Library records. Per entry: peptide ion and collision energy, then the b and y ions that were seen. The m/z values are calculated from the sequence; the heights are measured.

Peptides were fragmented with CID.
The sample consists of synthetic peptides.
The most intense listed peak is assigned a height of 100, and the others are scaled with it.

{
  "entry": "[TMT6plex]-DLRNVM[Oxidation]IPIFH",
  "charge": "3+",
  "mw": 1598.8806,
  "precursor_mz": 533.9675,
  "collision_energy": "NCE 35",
  "x": [156.077, 303.145, 345.197, 487.768, 513.282, 544.310, 592.837, 628.353, 649.379, 722.913],
  "ab": [5, 5, 10, 4, 69, 6, 6, 17, 45, 100],
  "ann": ["y1", "y2", "b1", "b6^2+", "y4", "b7^2+", "b8^2+", "y10^2+", "b9^2+", "b10^2+"]
}

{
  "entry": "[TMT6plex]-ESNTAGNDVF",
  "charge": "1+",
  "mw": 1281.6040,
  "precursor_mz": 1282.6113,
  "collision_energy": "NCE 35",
  "x": [359.213, 446.245, 560.288, 661.335, 732.373, 789.394, 903.437, 924.406, 1018.464, 1117.532],
  "ab": [2, 5, 14, 20, 23, 10, 19, 1, 100, 36],
  "ann": ["b1", "b2", "b3", "b4", "b5", "b6", "b7", "y9", "b8", "b9"]
}

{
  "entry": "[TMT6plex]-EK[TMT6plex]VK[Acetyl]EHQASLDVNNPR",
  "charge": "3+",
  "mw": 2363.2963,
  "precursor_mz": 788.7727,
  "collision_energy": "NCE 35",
  "x": [272.172, 358.739, 359.213, 386.215, 408.273, 493.257, 500.258, 557.847, 599.326, 625.815, 626.377, 690.406, 714.353, 716.471, 725.925, 769.441, 775.390, 815.539, 824.924, 825.983, 827.437, 883.496, 914.469, 933.030, 985.506, 990.052, 1003.553, 1047.073, 1095.600, 1113.565, 1114.687, 1250.624, 1251.746, 1379.666, 1549.772],
  "ab": [6, 3, 3, 2, 2, 17, 4, 38, 69, 8, 62, 91, 17, 9, 29, 11, 5, 3, 1, 7, 12, 100, 32, 8, 60, 16, 10, 26, 19, 21, 30, 12, 11, 3, 1],
  "ann": ["y2", "b2^2+", "b1", "y3", "b3^2+", "y9^2+", "y4", "b5^2+", "y5", "y11^2+", "b6^2+", "b7^2+", "y6", "b2", "b8^2+", "b9^2+", "y13^2+", "b3", "y14^2+", "b10^2+", "y7", "b11^2+", "y8", "b12^2+", "y9", "b13^2+", "y15^2+", "b14^2+", "b15^2+", "y10", "b5", "y11", "b6", "y12", "y13"]
}

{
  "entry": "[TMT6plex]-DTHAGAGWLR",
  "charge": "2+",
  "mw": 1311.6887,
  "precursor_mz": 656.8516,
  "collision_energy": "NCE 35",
  "x": [288.203, 301.674, 345.197, 356.185, 391.703, 420.214, 434.233, 446.245, 474.282, 484.757, 513.254, 531.304, 569.796, 583.304, 602.341, 659.362, 711.362, 730.399, 782.399, 839.421, 867.458, 968.506, 1025.500, 1138.584],
  "ab": [4, 4, 70, 13, 13, 50, 9, 30, 9, 13, 43, 20, 46, 52, 26, 2, 13, 41, 20, 22, 43, 100, 22, 46],
  "ann": ["y2", "y5^2+", "b1", "b5^2+", "b6^2+", "b7^2+", "y8^2+", "b2", "y3", "y9^2+", "b8^2+", "y4", "b9^2+", "b3", "y5", "y6", "b5", "y7", "b6", "b7", "y8", "y9", "b8", "b9"]
}

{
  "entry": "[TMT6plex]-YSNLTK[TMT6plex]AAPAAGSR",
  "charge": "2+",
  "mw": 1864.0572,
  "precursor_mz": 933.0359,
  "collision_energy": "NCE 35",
  "x": [262.151, 319.172, 390.210, 393.234, 461.247, 480.266, 529.319, 558.299, 579.843, 594.308, 618.871, 629.337, 636.385, 654.390, 693.407, 700.374, 702.916, 707.393, 736.923, 738.435, 773.953, 802.464, 808.440, 845.980, 1057.632, 1158.679, 1165.698, 1236.735, 1271.763, 1307.772, 1385.806, 1404.825, 1472.838, 1475.862, 1546.899, 1603.921, 1690.953],
  "ab": [2, 5, 5, 24, 6, 21, 8, 71, 9, 22, 21, 35, 7, 26, 13, 55, 29, 16, 42, 19, 46, 13, 17, 61, 28, 46, 58, 46, 22, 100, 13, 4, 41, 12, 9, 10, 40],
  "ann": ["y2", "y3", "y4", "b1", "y5", "b2", "y9^2+", "y6", "y10^2+", "b3", "b7^2+", "y7", "y11^2+", "b8^2+", "y12^2+", "y8", "b9^2+", "b4", "y13^2+", "b10^2+", "b11^2+", "b12^2+", "b5", "b13^2+", "y9", "y10", "b6", "b7", "y11", "b8", "y12", "b9", "y13", "b10", "b11", "b12", "b13"]
}

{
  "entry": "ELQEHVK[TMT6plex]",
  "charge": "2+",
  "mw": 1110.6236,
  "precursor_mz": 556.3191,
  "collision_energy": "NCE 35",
  "x": [243.134, 368.685, 371.193, 376.276, 435.256, 475.344, 491.798, 500.235, 612.403, 637.294, 736.362, 741.446, 869.504],
  "ab": [1, 2, 12, 100, 20, 51, 31, 9, 36, 19, 36, 18, 3],
  "ann": ["b2", "b6^2+", "b3", "y1", "y5^2+", "y2", "y6^2+", "b4", "y3", "b5", "b6", "y4", "y5"]
}

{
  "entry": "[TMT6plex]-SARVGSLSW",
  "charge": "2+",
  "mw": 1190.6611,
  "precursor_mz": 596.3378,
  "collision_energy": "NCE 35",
  "x": [205.097, 292.129, 317.202, 322.208, 350.719, 388.239, 394.235, 402.722, 405.213, 450.777, 494.293, 544.340, 549.267, 643.409, 648.335, 700.430, 787.462, 804.436, 875.473, 900.546, 987.578],
  "ab": [18, 32, 8, 2, 5, 5, 19, 1, 3, 30, 100, 9, 1, 3, 3, 3, 5, 6, 13, 17, 12],
  "ann": ["y1", "y2", "b1", "b4^2+", "b5^2+", "b2", "b6^2+", "y7^2+", "y3", "b7^2+", "b8^2+", "b3", "y5", "b4", "y6", "b5", "b6", "y7", "y8", "b7", "b8"]
}

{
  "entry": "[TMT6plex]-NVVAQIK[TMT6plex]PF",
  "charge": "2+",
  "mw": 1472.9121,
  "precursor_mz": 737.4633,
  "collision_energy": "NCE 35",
  "x": [344.213, 443.282, 542.350, 606.397, 613.387, 620.397, 654.924, 741.446, 854.530, 861.540, 932.577, 1031.645, 1130.714, 1211.788],
  "ab": [10, 13, 14, 100, 7, 7, 51, 5, 9, 4, 13, 12, 4, 2],
  "ann": ["b1", "b2", "b3", "b7^2+", "b4", "y3", "b8^2+", "b5", "b6", "y5", "y6", "y7", "y8", "b7"]
}

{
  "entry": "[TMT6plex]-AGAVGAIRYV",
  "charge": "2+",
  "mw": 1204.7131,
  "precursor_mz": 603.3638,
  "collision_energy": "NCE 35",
  "x": [281.150, 301.207, 358.229, 429.266, 437.251, 453.264, 463.293, 528.334, 544.824, 550.335, 585.356, 621.372, 656.393, 678.393, 769.477, 777.462, 848.499, 905.520],
  "ab": [5, 27, 9, 18, 5, 3, 100, 24, 29, 4, 20, 3, 43, 21, 25, 14, 6, 63],
  "ann": ["y2", "b1", "b2", "b3", "y3", "y9^2+", "b8^2+", "b4", "b9^2+", "y4", "b5", "y5", "b6", "y6", "b7", "y7", "y8", "y9"]
}

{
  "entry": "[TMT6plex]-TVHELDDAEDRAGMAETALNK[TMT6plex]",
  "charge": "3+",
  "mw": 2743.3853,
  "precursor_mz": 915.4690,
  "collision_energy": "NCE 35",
  "x": [331.218, 376.276, 430.286, 462.753, 490.319, 555.785, 567.345, 603.403, 617.837, 620.306, 674.440, 677.820, 695.887, 696.388, 753.401, 755.870, 775.488, 791.389, 809.472, 817.922, 819.900, 853.441, 885.420, 904.530, 924.499, 968.468, 975.567, 985.460, 1025.010, 1035.984, 1039.526, 1071.502, 1089.531, 1106.608, 1110.563, 1128.044, 1158.060, 1163.629, 1185.066, 1207.595, 1234.666, 1239.605, 1354.632, 1390.767, 1705.874],
  "ab": [5, 9, 8, 1, 9, 6, 6, 5, 3, 1, 6, 4, 45, 50, 37, 6, 13, 3, 9, 5, 5, 100, 12, 6, 23, 10, 5, 6, 23, 4, 35, 10, 12, 3, 3, 5, 37, 9, 6, 14, 8, 12, 17, 3, 3],
  "ann": ["b1", "y1", "b2", "b6^2+", "y2", "b8^2+", "b3", "y3", "y10^2+", "b9^2+", "y4", "b10^2+", "y11^2+", "b4", "y12^2+", "b11^2+", "y5", "b12^2+", "b5", "y13^2+", "b13^2+", "y14^2+", "b14^2+", "y6", "b6", "y16^2+", "y7", "b16^2+", "y17^2+", "b17^2+", "b7", "b18^2+", "y18^2+", "y8", "b8", "b19^2+", "y19^2+", "y9", "b20^2+", "y20^2+", "y10", "b9", "b10", "y11", "y14"]
}

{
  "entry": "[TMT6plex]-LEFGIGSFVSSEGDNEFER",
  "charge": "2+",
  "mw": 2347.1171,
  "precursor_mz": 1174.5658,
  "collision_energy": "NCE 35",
  "x": [343.254, 451.230, 472.297, 580.273, 619.365, 676.387, 694.315, 751.823, 789.471, 809.342, 836.876, 846.492, 865.387, 866.364, 933.524, 938.921, 995.406, 1003.442, 1080.593, 1082.438, 1179.661, 1266.693, 1268.539, 1353.725, 1415.607, 1482.768, 1502.639, 1539.789, 1559.661, 1654.816, 1672.745, 1729.766, 1768.859, 1876.835, 1897.902],
  "ab": [4, 11, 36, 2, 23, 47, 100, 1, 36, 4, 5, 23, 1, 41, 23, 4, 12, 1, 25, 18, 17, 19, 23, 5, 18, 31, 14, 6, 73, 70, 11, 30, 35, 13, 5],
  "ann": ["b1", "y3", "b2", "y4", "b3", "b4", "y5", "y13^2+", "b5", "y6", "y15^2+", "b6", "y16^2+", "y7", "b7", "y17^2+", "y8", "y18^2+", "b8", "y9", "b9", "b10", "y11", "b11", "y12", "b12", "y13", "b13", "y14", "b14", "y15", "y16", "b15", "y17", "b16"]
}

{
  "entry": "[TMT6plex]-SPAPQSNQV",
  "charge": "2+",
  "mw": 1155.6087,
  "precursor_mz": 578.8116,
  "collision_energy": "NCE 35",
  "x": [246.145, 317.202, 360.188, 447.220, 485.292, 672.331, 710.403, 797.435, 840.421, 911.478],
  "ab": [6, 18, 5, 17, 100, 64, 24, 12, 13, 15],
  "ann": ["y2", "b1", "y3", "y4", "b3", "y6", "b5", "b6", "y8", "b7"]
}